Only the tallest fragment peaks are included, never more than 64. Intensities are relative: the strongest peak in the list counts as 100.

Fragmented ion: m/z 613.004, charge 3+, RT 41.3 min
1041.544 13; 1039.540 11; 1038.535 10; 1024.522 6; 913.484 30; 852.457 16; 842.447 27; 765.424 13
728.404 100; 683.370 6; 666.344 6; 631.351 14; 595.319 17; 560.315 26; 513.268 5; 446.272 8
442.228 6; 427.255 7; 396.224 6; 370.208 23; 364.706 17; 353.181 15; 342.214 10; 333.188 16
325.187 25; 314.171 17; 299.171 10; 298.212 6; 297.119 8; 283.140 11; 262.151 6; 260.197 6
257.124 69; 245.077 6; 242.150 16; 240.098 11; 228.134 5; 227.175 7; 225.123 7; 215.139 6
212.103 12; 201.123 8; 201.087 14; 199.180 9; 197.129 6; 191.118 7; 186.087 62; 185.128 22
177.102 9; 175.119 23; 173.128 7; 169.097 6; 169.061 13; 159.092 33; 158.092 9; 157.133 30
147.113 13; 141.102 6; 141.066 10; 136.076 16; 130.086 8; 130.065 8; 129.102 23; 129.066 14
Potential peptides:
#1 ANAIIAELQANPANIASR	99%
Monoisotopic mass: 1835.9854 Da; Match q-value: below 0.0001; Protein match: Transketolase (tktA, B6ERE1); Taxon: Aliivibrio salmonicida; Precursor neutral mass: 1835.990 Da; Order not shown by the fragments: A1-N2, I5-E7
Marked peaks: 728.404 = y7 | 257.124 = b3 | 186.087 = b2 | 913.484 = y9 | 842.447 = y8 | 560.315 = y5 | 175.119 = y1 | 370.208 = b4 | 314.171 = int. IAE | 364.706 = y7²⁺ | 333.188 = y3 | 242.150 = int. LQ | 353.181 = b4-NH3 | 201.087 = int. AE | 631.351 = y6 | 169.061 = b2-NH3 | 1041.544 = y10 | 212.103 = int. NP | 283.140 = int. ANP | 240.098 = b3-NH3 | 299.171 = int. NAI | 342.214 = a4 | 158.092 = a2 | 199.180 = int. II-CO | 446.272 = y4 | 427.255 = int. IIAE | 227.175 = int. II | 169.097 = int. PA | 262.151 = y2 | 298.212 = int. AII | 666.344 = b7-NH3 | 396.224 = int. PANI | 141.102 = int. PA-CO | 442.228 = int. AELQ | 1024.522 = y10-NH3 | 683.370 = b7 | 228.134 = int. NI
Further peaks fit a co-eluting peptide: AIWSGIGYSLR (2+, m/z 611.83): 185.128 = b2 | 595.319 = y5 | 765.424 = y7 | 852.457 = y8 | 1038.535 = y9

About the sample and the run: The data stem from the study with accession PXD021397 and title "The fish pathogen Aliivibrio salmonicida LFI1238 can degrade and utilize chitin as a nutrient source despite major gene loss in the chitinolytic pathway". The sample derives from Aliivibrio salmonicida LFI1238. Sample conditions: strain: LFI1238; medium: minimal medium with 1% beta-chitin as sole carbon source; time: mid-exponential phase. Digestion: trypsin. Instrument: Q Exactive, HCD.